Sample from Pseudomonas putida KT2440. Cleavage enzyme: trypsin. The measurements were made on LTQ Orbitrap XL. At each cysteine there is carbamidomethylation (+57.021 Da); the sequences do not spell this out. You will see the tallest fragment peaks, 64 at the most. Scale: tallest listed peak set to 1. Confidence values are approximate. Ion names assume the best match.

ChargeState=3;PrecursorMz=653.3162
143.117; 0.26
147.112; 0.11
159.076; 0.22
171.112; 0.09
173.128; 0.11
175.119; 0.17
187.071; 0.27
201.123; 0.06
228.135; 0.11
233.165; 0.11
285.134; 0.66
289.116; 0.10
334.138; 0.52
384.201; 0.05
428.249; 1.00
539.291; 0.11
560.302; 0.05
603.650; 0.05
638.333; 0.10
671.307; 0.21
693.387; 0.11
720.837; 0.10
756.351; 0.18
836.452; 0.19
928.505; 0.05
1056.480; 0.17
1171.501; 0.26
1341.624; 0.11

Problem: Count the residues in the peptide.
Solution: Residue count: 19.

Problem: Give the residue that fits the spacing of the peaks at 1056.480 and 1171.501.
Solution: For a gap of 115.021, the match is aspartate (D), with residue mass 115.027.

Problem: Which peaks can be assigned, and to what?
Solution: {"internal AV-CO": 143.12, "y1": 147.11, "a2": 159.08, "internal AV": 171.11, "b2": 187.07, "internal AVG": 228.14, "b3": 334.14, "y4": 428.25, "y13++": 671.31, "y14++": 720.84, "y15++": 756.35, "y10": 1056.48, "y11": 1171.50}

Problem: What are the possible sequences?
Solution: DAFIAVGLDSSEMGHPPSK, probability 0.99